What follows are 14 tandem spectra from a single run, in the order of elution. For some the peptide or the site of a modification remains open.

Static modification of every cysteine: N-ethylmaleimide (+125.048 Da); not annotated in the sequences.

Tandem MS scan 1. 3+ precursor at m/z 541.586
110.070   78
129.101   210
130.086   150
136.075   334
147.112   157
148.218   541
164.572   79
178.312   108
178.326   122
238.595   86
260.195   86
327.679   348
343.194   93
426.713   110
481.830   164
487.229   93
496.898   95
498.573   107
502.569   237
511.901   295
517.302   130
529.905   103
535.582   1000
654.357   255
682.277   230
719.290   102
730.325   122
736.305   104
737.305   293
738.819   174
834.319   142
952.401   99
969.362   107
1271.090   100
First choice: unidentified

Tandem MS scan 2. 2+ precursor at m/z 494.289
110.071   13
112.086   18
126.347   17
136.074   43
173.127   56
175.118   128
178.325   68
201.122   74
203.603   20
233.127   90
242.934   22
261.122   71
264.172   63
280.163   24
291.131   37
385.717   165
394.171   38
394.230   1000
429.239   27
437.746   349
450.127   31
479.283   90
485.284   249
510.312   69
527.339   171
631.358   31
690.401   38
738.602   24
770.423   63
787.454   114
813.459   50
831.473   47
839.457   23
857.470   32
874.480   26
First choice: LSPYPVRR (prob. 85%)
Modifications: none; Residues whose order the peaks leave open: P5-R7
Annotated peaks:
110.071   13 = ?
112.086   18 = R-NH3 immonium
126.347   17 = ?
136.074   43 = Y immonium
173.127   56 = a2
175.118   128 = y1
178.325   68 = ?
201.122   74 = b2
203.603   20 = ?
233.127   90 = int. PY-CO
242.934   22 = ?
261.122   71 = int. PY
264.172   63 = y4++
280.163   24 = b3-H2O
291.131   37 = ?
385.717   165 = y6-NH3++
394.171   38 = ?
394.230   1000 = y6++
429.239   27 = ?
437.746   349 = y7++
450.127   31 = ?
479.283   90 = ?
485.284   249 = precursor-H2O++
510.312   69 = y4-NH3
527.339   171 = y4
631.358   31 = ?
690.401   38 = y5
738.602   24 = ?
770.423   63 = y6-NH3
787.454   114 = y6
813.459   50 = b7
831.473   47 = ?
839.457   23 = ?
857.470   32 = ?
874.480   26 = y7

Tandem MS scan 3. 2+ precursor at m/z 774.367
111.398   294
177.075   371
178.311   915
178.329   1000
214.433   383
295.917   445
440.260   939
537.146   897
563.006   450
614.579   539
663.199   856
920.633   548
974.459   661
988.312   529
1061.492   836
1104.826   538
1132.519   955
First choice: SLSGAASSASSSDPAPR (prob. 90%)
Modifications: none; Residues whose order the peaks leave open: S1-A5, S8-D13, P14-R17
Annotated peaks:
111.398   294 = ?
177.075   371 = ?
178.311   915 = ?
178.329   1000 = ?
214.433   383 = ?
295.917   445 = ?
440.260   939 = y4
537.146   897 = ?
563.006   450 = ?
614.579   539 = ?
663.199   856 = ?
920.633   548 = ?
974.459   661 = y10
988.312   529 = ?
1061.492   836 = y11
1104.826   538 = ?
1132.519   955 = y12

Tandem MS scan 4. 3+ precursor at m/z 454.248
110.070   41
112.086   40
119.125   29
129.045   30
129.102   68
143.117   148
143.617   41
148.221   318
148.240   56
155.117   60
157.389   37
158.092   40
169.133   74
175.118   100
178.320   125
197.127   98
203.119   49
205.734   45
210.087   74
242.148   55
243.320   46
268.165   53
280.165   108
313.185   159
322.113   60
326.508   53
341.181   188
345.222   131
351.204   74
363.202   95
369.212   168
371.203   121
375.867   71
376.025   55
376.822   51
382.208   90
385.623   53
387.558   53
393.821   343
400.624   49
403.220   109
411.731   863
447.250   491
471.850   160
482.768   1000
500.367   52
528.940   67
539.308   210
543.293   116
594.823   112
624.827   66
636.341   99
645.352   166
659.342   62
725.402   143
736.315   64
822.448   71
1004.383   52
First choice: no confident match

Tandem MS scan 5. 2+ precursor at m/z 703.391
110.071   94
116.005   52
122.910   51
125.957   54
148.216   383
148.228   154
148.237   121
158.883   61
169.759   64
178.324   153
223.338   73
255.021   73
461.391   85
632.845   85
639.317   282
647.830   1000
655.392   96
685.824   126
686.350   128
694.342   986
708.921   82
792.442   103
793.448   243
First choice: no reliable match

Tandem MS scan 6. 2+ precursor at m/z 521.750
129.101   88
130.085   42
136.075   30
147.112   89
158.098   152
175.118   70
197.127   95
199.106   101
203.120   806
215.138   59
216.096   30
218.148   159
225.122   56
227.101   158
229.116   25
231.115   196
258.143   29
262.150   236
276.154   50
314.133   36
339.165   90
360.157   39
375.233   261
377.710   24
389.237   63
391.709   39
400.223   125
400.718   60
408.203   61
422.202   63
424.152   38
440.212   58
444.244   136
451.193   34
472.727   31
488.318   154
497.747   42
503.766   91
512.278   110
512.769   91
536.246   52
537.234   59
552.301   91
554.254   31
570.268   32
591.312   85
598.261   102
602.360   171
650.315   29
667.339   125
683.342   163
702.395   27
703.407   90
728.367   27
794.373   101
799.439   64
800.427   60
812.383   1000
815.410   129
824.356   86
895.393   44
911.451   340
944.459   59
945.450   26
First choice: MVEMYLEK (prob. 99%)
Modifications: none; Residues whose order the peaks leave open: none
Annotated peaks:
129.101   88 = y1-H2O
130.085   42 = y1-NH3
136.075   30 = Y immonium
147.112   89 = y1
158.098   152 = ?
175.118   70 = ?
197.127   95 = ?
199.106   101 = ?
203.120   806 = a2
215.138   59 = ?
216.096   30 = ?
218.148   159 = ?
225.122   56 = ?
227.101   158 = ?
229.116   25 = int. VE
231.115   196 = b2
258.143   29 = y2-H2O
262.150   236 = ?
276.154   50 = y2
314.133   36 = ?
339.165   90 = ?
360.157   39 = b3
375.233   261 = ?
377.710   24 = ?
389.237   63 = y3
391.709   39 = ?
400.223   125 = ?
400.718   60 = ?
408.203   61 = ?
422.202   63 = ?
424.152   38 = int. EMY
440.212   58 = ?
444.244   136 = ?
451.193   34 = ?
472.727   31 = ?
488.318   154 = ?
497.747   42 = ?
503.766   91 = ?
512.278   110 = ?
512.769   91 = ?
536.246   52 = ?
537.234   59 = int. EMYL
552.301   91 = y4
554.254   31 = ?
570.268   32 = ?
591.312   85 = ?
598.261   102 = ?
602.360   171 = ?
650.315   29 = ?
667.339   125 = ?
683.342   163 = y5
702.395   27 = ?
703.407   90 = ?
728.367   27 = ?
794.373   101 = y6-H2O
799.439   64 = ?
800.427   60 = ?
812.383   1000 = y6
815.410   129 = ?
824.356   86 = ?
895.393   44 = ?
911.451   340 = y7
944.459   59 = ?
945.450   26 = ?

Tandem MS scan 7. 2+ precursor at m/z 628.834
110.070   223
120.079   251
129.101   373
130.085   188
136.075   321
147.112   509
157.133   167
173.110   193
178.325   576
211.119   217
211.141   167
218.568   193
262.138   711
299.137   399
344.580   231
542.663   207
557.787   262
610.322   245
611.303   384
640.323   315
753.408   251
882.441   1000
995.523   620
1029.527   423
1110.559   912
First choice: ARPWELEIDK (prob. 98%)
Modifications: none; Residues whose order the peaks leave open: A1-R2, P3-E5
Annotated peaks:
110.070   223 = ?
120.079   251 = ?
129.101   373 = y1-H2O
130.085   188 = y1-NH3
136.075   321 = ?
147.112   509 = y1
157.133   167 = ?
173.110   193 = ?
178.325   576 = ?
211.119   217 = b2-NH3
211.141   167 = ?
218.568   193 = ?
262.138   711 = y2
299.137   399 = ?
344.580   231 = ?
542.663   207 = ?
557.787   262 = ?
610.322   245 = ?
611.303   384 = ?
640.323   315 = b5
753.408   251 = b6
882.441   1000 = b7
995.523   620 = b8
1029.527   423 = y8
1110.559   912 = b9

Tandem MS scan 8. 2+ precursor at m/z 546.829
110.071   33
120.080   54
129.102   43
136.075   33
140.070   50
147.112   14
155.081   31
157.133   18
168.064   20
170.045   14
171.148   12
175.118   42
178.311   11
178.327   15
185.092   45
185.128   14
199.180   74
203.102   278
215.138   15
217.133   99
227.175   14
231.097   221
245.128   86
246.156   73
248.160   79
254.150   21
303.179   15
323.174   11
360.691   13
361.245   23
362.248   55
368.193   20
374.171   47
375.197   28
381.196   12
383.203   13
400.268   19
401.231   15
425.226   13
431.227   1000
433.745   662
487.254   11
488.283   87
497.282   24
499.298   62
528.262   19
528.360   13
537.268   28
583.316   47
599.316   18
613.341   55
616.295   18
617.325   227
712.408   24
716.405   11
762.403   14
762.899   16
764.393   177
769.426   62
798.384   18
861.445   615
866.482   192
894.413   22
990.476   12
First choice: LIPGVNPNLR (prob. 95%)
Modifications: none; Protein's organism: Rhodotorula toruloides; Residues whose order the peaks leave open: P7-L9
Annotated peaks:
110.071   33 = ?
120.080   54 = ?
129.102   43 = ?
136.075   33 = ?
140.070   50 = ?
147.112   14 = ?
155.081   31 = ?
157.133   18 = ?
168.064   20 = ?
170.045   14 = ?
171.148   12 = ?
175.118   42 = y1
178.311   11 = ?
178.327   15 = ?
185.092   45 = ?
185.128   14 = ?
199.180   74 = a2
203.102   278 = ?
215.138   15 = ?
217.133   99 = ?
227.175   14 = b2
231.097   221 = ?
245.128   86 = ?
246.156   73 = ?
248.160   79 = ?
254.150   21 = int. PGV
303.179   15 = ?
323.174   11 = ?
360.691   13 = ?
361.245   23 = ?
362.248   55 = ?
368.193   20 = int. PGVN
374.171   47 = ?
375.197   28 = ?
381.196   12 = ?
383.203   13 = ?
400.268   19 = ?
401.231   15 = ?
425.226   13 = ?
431.227   1000 = ?
433.745   662 = y8++
487.254   11 = ?
488.283   87 = ?
497.282   24 = ?
499.298   62 = y4
528.262   19 = ?
528.360   13 = ?
537.268   28 = ?
583.316   47 = ?
599.316   18 = ?
613.341   55 = y5
616.295   18 = ?
617.325   227 = ?
712.408   24 = y6
716.405   11 = ?
762.403   14 = ?
762.899   16 = ?
764.393   177 = ?
769.426   62 = y7
798.384   18 = ?
861.445   615 = ?
866.482   192 = y8
894.413   22 = ?
990.476   12 = ?

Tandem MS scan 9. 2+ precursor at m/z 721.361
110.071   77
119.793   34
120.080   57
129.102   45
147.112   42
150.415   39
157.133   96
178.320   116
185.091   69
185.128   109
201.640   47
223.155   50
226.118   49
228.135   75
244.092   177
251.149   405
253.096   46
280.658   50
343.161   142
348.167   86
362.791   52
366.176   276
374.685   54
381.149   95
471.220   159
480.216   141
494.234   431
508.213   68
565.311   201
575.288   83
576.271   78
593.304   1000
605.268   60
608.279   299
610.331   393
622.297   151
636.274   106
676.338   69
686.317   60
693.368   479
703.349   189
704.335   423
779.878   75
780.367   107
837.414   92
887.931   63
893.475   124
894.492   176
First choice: unidentified

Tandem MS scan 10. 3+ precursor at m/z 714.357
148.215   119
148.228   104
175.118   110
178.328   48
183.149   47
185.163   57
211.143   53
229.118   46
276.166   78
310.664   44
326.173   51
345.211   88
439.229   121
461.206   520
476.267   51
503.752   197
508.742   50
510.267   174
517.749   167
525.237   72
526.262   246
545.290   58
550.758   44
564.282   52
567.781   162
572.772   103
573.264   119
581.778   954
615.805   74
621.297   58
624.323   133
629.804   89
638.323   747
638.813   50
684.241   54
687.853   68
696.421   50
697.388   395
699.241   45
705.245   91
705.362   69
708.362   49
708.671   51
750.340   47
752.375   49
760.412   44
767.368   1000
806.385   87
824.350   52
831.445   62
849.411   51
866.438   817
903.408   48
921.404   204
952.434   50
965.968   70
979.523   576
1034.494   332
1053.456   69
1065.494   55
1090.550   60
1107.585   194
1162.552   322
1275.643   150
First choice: unknown

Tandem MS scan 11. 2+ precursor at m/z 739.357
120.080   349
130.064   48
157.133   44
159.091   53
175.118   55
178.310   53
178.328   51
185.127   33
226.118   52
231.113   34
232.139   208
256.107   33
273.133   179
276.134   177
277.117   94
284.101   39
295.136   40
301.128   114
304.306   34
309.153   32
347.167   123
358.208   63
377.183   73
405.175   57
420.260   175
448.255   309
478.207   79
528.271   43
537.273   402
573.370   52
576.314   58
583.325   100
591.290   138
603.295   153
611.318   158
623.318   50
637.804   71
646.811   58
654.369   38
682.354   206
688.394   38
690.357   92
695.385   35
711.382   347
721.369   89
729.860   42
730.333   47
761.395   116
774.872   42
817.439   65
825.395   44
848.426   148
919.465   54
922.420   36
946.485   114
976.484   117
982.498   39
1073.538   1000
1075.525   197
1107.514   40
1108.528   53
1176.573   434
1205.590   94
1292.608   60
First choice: unassigned

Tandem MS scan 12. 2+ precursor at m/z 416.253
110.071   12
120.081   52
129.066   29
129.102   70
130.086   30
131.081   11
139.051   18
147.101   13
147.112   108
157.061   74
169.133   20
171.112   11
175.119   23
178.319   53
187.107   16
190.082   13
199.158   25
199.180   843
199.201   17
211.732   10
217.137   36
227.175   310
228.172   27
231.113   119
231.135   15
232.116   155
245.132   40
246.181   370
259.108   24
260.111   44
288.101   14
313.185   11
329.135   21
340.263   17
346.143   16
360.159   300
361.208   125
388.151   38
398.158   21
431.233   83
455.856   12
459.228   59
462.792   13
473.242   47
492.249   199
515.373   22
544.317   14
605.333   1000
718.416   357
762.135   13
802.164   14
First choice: LLLMDVK (prob. 98%)
Modifications: none; Residues whose order the peaks leave open: none
Annotated peaks:
110.071   12 = ?
120.081   52 = ?
129.066   29 = ?
129.102   70 = y1-H2O
130.086   30 = y1-NH3
131.081   11 = ?
139.051   18 = ?
147.101   13 = ?
147.112   108 = y1
157.061   74 = ?
169.133   20 = ?
171.112   11 = ?
175.119   23 = ?
178.319   53 = ?
187.107   16 = ?
190.082   13 = ?
199.158   25 = ?
199.180   843 = a2
199.201   17 = ?
211.732   10 = ?
217.137   36 = int. LM-CO
227.175   310 = b2
228.172   27 = y2-H2O
231.113   119 = ?
231.135   15 = ?
232.116   155 = ?
245.132   40 = int. LM
246.181   370 = y2
259.108   24 = ?
260.111   44 = ?
288.101   14 = ?
313.185   11 = ?
329.135   21 = ?
340.263   17 = b3
346.143   16 = int. MDV
360.159   300 = int. LMD
361.208   125 = y3
388.151   38 = ?
398.158   21 = ?
431.233   83 = ?
455.856   12 = ?
459.228   59 = int. LMDV
462.792   13 = ?
473.242   47 = int. LLMD
492.249   199 = y4
515.373   22 = ?
544.317   14 = ?
605.333   1000 = y5
718.416   357 = y6
762.135   13 = ?
802.164   14 = ?

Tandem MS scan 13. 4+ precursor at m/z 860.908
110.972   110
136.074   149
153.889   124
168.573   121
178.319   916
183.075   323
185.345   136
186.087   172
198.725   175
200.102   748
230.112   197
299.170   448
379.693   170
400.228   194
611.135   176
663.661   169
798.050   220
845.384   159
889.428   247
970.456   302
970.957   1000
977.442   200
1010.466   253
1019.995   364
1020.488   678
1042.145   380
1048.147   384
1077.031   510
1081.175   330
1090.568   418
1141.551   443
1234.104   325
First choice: unassigned

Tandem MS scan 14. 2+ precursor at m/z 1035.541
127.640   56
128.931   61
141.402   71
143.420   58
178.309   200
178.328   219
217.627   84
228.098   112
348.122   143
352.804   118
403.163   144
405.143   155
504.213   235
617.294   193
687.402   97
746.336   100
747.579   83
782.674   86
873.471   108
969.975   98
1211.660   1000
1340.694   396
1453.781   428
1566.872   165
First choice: unknown

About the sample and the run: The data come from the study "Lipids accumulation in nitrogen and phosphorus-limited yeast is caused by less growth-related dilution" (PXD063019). Organisms in this study: Yarrowia lipolytica and Rhodotorula toruloides. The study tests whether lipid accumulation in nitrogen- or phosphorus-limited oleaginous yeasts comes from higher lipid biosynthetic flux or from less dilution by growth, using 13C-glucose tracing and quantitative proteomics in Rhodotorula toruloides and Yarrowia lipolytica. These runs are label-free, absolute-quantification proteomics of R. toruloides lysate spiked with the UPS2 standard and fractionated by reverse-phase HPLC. Sample details: strain: IFO0880; material: cells; method: label-free data-dependent acquisition, Orbitrap Fusion Lumos. Protease for the digest: trypsin. Fragmentation type: HCD.